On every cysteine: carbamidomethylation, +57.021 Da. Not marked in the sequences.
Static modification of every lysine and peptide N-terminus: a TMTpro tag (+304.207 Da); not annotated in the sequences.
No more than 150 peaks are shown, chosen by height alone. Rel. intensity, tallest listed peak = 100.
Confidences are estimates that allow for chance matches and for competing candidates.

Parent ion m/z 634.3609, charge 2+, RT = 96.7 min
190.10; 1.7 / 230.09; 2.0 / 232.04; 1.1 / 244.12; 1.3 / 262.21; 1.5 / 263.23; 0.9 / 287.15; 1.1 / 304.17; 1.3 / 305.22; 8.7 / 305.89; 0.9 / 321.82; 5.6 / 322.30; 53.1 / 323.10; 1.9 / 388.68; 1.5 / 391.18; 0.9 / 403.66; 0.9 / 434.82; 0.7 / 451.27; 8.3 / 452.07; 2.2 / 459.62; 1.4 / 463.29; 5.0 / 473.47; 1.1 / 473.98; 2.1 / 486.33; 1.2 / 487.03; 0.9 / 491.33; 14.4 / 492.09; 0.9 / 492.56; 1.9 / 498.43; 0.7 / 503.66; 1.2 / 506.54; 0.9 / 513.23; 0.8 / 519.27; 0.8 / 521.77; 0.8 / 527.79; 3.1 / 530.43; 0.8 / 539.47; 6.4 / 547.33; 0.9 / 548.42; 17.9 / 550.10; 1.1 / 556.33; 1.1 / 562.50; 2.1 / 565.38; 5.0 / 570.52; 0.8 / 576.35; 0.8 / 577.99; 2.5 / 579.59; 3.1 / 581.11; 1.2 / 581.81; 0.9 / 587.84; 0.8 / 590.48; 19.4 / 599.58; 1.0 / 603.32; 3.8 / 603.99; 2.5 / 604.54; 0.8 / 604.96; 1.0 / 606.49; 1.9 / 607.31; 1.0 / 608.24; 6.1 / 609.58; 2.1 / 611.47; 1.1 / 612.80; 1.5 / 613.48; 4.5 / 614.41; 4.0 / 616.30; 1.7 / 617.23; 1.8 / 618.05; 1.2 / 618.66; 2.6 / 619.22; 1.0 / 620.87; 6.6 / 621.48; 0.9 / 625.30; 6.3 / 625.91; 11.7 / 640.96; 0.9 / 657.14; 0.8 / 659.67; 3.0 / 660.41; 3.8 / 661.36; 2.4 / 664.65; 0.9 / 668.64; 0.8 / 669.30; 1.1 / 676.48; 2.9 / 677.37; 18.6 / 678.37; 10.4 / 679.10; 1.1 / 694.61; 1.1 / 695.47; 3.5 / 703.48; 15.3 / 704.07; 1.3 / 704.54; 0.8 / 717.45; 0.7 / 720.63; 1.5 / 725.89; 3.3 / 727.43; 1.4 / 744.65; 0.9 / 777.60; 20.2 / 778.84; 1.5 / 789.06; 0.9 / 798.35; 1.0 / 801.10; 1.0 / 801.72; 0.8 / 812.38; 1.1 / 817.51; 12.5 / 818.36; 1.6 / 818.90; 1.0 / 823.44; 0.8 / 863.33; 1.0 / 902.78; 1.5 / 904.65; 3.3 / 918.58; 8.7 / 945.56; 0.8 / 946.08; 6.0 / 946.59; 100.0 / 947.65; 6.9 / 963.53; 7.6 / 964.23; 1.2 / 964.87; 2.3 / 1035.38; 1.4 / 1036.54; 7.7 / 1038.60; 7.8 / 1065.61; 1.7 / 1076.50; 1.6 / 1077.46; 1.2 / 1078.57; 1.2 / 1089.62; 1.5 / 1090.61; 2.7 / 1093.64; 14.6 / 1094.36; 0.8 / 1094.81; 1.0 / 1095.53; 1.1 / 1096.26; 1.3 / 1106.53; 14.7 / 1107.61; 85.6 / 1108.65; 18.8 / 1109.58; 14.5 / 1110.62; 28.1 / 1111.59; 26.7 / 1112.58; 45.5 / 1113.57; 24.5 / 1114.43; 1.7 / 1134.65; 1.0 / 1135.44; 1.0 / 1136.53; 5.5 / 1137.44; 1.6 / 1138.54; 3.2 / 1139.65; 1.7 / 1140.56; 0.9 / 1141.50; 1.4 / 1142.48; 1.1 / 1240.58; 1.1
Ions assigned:
- 322.30: y2
- 451.27: y3
- 565.38: y4
- 678.37: y5
- 777.60: y6
- 491.33: b1
- 590.48: b2
- 703.48: b3
- 817.51: b4
- 946.59: b5
- 1093.64: b6
- 305.22: y2-NH3
- 660.41: y5-H2O
- 463.29: a1
- 562.50: a2
- 918.58: a5
- 452.07: y3 M+1
- 818.36: b4 M+1
- 947.65: b5 M+1
Sequences that fit:
#1 WVLNEFR (0.99)
PTMs: only the fixed ones
Elemental formula: C54[13C]7H91N13[15N]2O14
Calculated mass: 1266.7045 Da
Precursor mass error: +2.1 ppm
Explained intensity: 37%
Source protein: Probable ATP-dependent RNA helicase DDX17 (Ddx17, Q501J6)
Location: 380-386
Order taken from the database: none

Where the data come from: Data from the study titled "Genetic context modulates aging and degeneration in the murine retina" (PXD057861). The sample derives from Mus musculus. Enzymatic digestion was performed using trypsin. The measurements used Orbitrap Eclipse as the mass spectrometer and CID for fragmentation. Fragments were measured at unit resolution, so match them within 0.5 m/z.